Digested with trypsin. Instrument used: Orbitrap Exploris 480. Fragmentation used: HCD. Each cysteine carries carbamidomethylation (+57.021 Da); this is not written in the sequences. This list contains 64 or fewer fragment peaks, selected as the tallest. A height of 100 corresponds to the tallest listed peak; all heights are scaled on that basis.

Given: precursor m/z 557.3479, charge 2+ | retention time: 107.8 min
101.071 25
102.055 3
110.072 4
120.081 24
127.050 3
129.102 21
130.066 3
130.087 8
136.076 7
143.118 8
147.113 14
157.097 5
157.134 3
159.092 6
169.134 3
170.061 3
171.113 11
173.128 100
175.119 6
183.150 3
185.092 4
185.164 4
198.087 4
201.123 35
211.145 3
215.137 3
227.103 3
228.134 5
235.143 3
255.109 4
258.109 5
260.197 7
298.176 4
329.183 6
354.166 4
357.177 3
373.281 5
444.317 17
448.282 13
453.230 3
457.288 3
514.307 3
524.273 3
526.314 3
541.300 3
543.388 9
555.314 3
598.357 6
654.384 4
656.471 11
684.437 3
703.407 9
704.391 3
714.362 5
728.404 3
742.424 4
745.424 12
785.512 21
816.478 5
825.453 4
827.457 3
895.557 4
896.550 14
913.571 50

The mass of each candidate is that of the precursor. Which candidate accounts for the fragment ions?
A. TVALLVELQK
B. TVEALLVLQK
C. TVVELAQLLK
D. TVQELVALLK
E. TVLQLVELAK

Answer: D

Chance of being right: 99%
Explained peaks: {"a2": 173.128, "y8": 913.571, "b2": 201.123, "Q immonium": 101.071, "y7": 785.512, "y1-H2O": 129.102, "y4": 444.317, "y1": 147.113, "y8-NH3": 896.550, "y8-H2O++": 448.282, "internal VA": 171.113, "y6": 656.471, "y5": 543.388, "internal VA-CO": 143.118, "y1-NH3": 130.087, "y2": 260.197, "b3": 329.183, "internal QE": 258.109, "y3": 373.281, "internal VQ": 228.134, "y8-H2O": 895.557, "E immonium": 102.055, "internal VQE": 357.177, "y8++": 457.288}